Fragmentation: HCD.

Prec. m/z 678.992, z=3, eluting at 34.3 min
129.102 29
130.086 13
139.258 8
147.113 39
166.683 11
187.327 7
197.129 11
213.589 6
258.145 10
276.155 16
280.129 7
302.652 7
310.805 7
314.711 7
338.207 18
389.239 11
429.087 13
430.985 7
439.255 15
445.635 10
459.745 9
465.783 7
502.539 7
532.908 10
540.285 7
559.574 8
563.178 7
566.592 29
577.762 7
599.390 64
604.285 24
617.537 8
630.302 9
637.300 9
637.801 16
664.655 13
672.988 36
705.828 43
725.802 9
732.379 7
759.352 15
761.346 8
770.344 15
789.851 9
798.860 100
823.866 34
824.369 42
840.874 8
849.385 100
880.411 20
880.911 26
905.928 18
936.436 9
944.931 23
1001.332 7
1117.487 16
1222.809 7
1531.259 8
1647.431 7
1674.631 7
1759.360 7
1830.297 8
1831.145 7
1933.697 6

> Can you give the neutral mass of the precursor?
The calculation (m/z − 1.00728) × 3 returns 2033.954 Da.

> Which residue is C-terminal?
K = lysine.

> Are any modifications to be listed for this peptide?
Yes. Modification(s): cyclisation to pyroglutamate on the N-terminus.

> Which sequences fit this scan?
(-17.03)-QLLTGEHRPEDEEELEK
Confidence in the match: 99%

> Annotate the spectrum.
147.113 [y1], 276.155 [y2], 389.239 [y3], 1117.487 [y9], 637.300 [y10++], 705.828 [y11++], 770.344 [y12++], 798.860 [y13++], 849.385 [y14++], 566.592 [y14+++], 905.928 [y15++], 604.285 [y15+++], 338.207 [b3], 439.255 [b4], 459.745 [b8++], 630.302 [b11++], 759.352 [b13++], 823.866 [b14++], 880.411 [b15++], 944.931 [b16++], 129.102 [y1-H2O], 130.086 [y1-NH3], 258.145 [y2-H2O], 761.346 [y12-H2O++], 789.851 [y13-H2O++], 840.874 [y14-NH3++], 197.129 [a2], 672.988 [parent-H2O+++], 824.369 [b14++ isotope], 880.911 [b15++ isotope]